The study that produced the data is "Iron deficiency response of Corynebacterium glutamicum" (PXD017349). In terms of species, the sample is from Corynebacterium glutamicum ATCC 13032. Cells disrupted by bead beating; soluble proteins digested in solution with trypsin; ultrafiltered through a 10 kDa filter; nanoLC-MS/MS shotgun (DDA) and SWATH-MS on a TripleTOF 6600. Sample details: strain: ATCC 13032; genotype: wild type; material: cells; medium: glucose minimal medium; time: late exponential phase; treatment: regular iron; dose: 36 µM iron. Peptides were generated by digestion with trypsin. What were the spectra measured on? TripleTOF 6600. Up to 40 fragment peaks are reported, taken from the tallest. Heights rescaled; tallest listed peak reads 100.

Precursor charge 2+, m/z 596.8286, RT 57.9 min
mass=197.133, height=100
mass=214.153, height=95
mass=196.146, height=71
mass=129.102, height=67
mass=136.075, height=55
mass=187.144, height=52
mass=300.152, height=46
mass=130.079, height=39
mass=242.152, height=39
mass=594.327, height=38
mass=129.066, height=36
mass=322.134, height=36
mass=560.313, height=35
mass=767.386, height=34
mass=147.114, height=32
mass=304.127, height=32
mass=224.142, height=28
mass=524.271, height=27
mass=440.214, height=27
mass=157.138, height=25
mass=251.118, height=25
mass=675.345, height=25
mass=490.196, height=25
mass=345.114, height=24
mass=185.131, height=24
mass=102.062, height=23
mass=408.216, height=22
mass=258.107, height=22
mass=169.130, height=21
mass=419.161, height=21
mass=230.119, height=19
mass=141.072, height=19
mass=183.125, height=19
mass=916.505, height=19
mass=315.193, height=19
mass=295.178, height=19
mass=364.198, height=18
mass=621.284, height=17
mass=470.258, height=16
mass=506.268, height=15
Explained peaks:
147.11: y1+
767.39: y7+
242.15: b2+
129.10: y1-H2O+
224.14: b2-H2O+
295.18: b3-H2O+
524.27: b5-NH3+
594.33: b6-H2O+
214.15: a2+
136.08: Imm-Y
Matches:
#1 QIALDAYSAIK (confidence 90%)
Calculated monoisotopic mass: 1191.6499 Da
Precursor error: -6.1 ppm
Share of listed intensity explained: 33%
From protein: Deoxyribodipyrimidine photolyase (Cgl0630, Q8NSN8)
Protein positions: 458-468
Taxon: Corynebacterium glutamicum